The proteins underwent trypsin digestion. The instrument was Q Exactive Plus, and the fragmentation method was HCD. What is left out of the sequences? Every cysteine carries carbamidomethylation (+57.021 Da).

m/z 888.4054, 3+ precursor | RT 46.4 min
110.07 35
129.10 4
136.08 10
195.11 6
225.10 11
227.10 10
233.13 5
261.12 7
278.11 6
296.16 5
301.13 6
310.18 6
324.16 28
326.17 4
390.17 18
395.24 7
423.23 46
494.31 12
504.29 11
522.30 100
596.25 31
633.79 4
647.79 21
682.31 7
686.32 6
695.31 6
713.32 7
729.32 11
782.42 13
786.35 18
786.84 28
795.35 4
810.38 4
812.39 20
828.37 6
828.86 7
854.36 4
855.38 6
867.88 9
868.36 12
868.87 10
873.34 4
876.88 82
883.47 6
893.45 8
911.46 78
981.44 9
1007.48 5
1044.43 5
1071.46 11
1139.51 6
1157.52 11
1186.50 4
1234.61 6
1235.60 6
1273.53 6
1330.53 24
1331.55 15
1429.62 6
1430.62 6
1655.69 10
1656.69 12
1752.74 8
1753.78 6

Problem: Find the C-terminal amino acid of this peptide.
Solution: It is tyrosine (Y).

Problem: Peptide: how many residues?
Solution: 23 residues long.

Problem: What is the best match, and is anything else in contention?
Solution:
1. HSVVVPYEPPEVGSDCTTIHYNY (99%)

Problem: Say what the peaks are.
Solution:
m/z 110.07: H immonium
m/z 136.08: Y immonium
m/z 195.11: PP internal
m/z 225.10: b2
m/z 227.10: EP internal
m/z 233.13: PY-CO internal
m/z 261.12: PY internal
m/z 278.11: y2-H2O
m/z 301.13: HY internal
m/z 310.18: b6++
m/z 324.16: EPP internal
m/z 326.17: PEV internal
m/z 390.17: PYE internal
m/z 423.23: b4
m/z 494.31: a5
m/z 504.29: b5-H2O
m/z 522.30: b5
m/z 596.25: y4
m/z 782.42: b7
m/z 810.38: y6
m/z 867.88: b16-H2O++
m/z 868.36: y15-NH3++
m/z 876.88: y15++
m/z 883.47: a8
m/z 893.45: b8-H2O
m/z 911.46: b8
m/z 1071.46: y8
m/z 1186.50: y9
m/z 1234.61: b11
m/z 1273.53: y10
m/z 1330.53: y11
m/z 1429.62: y12
m/z 1430.62: y12 13C
m/z 1655.69: y14
m/z 1656.69: y14 13C
m/z 1752.74: y15